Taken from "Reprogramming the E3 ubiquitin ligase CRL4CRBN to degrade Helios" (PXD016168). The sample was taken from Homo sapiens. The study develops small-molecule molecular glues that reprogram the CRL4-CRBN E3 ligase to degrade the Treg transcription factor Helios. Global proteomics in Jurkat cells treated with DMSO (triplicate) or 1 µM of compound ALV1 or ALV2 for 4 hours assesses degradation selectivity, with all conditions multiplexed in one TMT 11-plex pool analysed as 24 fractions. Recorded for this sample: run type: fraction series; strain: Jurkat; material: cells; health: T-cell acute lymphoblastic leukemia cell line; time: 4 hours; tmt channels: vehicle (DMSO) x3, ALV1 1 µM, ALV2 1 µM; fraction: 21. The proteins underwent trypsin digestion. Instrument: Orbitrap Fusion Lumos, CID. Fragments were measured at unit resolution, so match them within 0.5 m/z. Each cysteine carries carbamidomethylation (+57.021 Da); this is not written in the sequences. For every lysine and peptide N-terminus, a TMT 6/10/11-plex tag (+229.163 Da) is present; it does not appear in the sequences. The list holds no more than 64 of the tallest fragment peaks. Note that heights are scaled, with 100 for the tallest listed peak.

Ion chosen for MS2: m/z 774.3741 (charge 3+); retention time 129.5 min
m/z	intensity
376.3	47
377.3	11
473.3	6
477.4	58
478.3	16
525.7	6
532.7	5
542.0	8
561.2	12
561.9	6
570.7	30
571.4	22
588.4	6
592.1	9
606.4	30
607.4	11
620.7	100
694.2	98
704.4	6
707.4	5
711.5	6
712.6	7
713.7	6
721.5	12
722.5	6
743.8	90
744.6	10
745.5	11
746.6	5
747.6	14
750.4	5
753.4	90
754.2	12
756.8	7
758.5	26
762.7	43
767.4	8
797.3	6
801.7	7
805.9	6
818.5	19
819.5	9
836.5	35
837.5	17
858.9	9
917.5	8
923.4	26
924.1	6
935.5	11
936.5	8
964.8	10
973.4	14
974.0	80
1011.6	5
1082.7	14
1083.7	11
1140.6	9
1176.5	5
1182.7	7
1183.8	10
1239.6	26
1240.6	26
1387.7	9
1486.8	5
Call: FM[Oxidation]QDPM[Oxidation]EVFVDDETK
Match confidence: firm, 99%
Other contenders: none close
Modified residues: oxidation on M2 and oxidation on M6
Elemental formula: C96[13C]8H159N19[15N]2O34S2
Calculated mass: 2320.1009 Da
Precursor mass error: -0.2 ppm
Explained intensity: 63%
Bonds covered: 10 of 14
Protein match: ATP-dependent RNA helicase DDX39A (DDX39A, O00148)
Position in protein: 241-255
Protein's organism: Homo sapiens
Peak annotations:
- y1, 376.3
- y2, 477.4
- y3, 606.4
- y4, 721.5
- y5, 836.5
- y6, 935.5
- y7, 1082.7
- y7^2+, 542.0
- b4, 767.4
- b6, 1011.6
- b7, 1140.6
- b7^2+, 570.7
- b8, 1239.6
- b8^2+, 620.7
- b9^2+, 694.2
- b10^2+, 743.8
- b12^2+, 858.9
- b13^2+, 923.4
- y3-18, 588.4
- y4-17, 704.4
- y5-18, 818.5
- y6-18, 917.5
- y7-18^2+, 532.7
- b4-17, 750.4
- b7-18^2+, 561.9
- b14^2+ or y14^2+, 973.4
- y2 13C, 478.3
- y3 13C, 607.4
- y4 13C, 722.5
- y5-18 13C, 819.5
- y5 13C, 837.5
- y6 13C, 936.5
- y7 13C, 1083.7
- b8 13C, 1240.6